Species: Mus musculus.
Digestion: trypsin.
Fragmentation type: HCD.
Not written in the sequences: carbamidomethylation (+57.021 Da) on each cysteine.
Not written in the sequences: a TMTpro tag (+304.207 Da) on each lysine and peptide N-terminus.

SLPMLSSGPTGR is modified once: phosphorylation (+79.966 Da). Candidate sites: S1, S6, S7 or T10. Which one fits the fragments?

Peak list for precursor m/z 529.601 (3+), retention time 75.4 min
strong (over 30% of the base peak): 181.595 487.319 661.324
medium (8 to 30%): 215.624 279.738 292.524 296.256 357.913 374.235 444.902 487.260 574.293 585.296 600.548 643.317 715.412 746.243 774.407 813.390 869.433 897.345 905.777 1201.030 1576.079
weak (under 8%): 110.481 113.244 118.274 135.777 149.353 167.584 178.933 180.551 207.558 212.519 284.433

Result: site S1, S[Phospho]LPMLSSGPTGR. b2 at 585.296, y7 at 661.324 and y8 at 774.407 will fit S1 but will not fit S6. S1 accounts for y6 at 574.293, y7 at 661.324 and y8 at 774.407, which S7 cannot do. There is a fit between y5 at 487.260, y7 at 661.324 and y8 at 774.407 and S1, and none between y5 at 487.260, y7 at 661.324 and y8 at 774.407 and T10.

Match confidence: 99%
Fragment matches: y4++ 215.624; y5 487.260; b2-H3PO4 487.319; y6 574.293; b2 585.296; y7-H2O 643.317; y7 661.324; b4-H3PO4 715.412; y8 774.407; b4 813.390